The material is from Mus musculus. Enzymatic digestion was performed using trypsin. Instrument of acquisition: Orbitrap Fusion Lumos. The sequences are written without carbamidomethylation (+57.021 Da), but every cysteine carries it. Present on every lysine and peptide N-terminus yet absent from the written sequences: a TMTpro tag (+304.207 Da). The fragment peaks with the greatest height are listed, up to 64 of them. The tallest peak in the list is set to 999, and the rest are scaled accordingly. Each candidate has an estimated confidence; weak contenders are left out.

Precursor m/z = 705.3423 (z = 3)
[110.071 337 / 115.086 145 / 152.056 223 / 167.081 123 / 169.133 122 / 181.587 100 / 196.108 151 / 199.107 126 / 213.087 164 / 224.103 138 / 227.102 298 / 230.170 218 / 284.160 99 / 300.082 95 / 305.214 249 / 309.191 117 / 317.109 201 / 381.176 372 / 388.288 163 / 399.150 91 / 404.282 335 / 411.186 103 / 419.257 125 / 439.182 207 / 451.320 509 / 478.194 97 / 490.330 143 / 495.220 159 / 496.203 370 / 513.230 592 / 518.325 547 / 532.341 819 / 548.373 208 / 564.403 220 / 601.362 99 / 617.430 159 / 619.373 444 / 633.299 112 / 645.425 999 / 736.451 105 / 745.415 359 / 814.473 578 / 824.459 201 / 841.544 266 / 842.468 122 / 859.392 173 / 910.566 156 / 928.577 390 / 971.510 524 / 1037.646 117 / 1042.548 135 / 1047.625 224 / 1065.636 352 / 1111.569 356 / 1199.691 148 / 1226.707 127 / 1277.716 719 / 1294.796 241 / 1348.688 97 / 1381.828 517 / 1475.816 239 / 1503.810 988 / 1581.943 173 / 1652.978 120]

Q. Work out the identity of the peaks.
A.
404.282	b1 +V
532.341	b2 +Q
645.425	b3 +I
841.544	b5 +PV
928.577	b6 +S
1065.636	b7 +H
1277.716	b9 +PD
1503.810	b11 +PE
317.109	y3-H3PO4
513.230	y5-H3PO4
910.566	b6-H2O
1047.625	b7-H2O
617.430	a3
1037.646	a7
1475.816	a11
284.160	internal PVS
439.182	internal PDPE
633.299	internal PVSHPD
110.071	imm(H)
305.214	intact tag

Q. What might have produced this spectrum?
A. VQIPVSHPDPEPVS(ph)DN
Match probability: 99%
Next best: nothing close

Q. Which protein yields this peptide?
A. Tight junction protein 1 (Tjp1, P39447), residues 112 to 127.

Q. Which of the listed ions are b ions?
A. b1, b2, b3, b5, b6, b7, b9 and b11.